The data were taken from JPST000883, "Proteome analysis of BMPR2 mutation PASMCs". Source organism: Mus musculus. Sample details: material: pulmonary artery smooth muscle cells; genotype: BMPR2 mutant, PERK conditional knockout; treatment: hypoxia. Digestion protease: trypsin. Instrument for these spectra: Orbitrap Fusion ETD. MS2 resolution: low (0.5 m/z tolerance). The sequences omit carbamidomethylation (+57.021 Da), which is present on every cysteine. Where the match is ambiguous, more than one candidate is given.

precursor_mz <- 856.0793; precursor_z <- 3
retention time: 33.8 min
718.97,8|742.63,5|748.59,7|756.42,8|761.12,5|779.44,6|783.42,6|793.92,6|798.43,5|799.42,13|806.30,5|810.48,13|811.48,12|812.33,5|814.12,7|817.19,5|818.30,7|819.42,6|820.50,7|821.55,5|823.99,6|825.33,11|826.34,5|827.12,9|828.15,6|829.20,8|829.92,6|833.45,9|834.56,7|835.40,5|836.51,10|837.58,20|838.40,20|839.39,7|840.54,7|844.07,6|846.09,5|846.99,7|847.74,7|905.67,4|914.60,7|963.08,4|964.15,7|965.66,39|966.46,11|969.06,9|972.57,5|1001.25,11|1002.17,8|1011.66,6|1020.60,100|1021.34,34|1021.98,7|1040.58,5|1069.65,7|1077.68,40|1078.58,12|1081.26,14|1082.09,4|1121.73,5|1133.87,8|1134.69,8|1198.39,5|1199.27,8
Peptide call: VAELNPDENCIRTDSGKEISYR
Reliability: probable
Also possible: none
Calculated monoisotopic mass: 2565.2129 Da
Share of listed intensity explained: 22%
Cleavages seen: 2 of 21
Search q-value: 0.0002
Protein: Sulfide:quinone oxidoreductase, mitochondrial (Sqor, Q9R112)
Protein positions: 118-139
Protein's organism: Mus musculus
Precursor neutral mass: 2565.216 Da
Stretches of unproven order: V1-L4, P6-R22
Fragment matches: [(1020.60, "y17++"), (1077.68, "y18++"), (718.97, "y18+++")]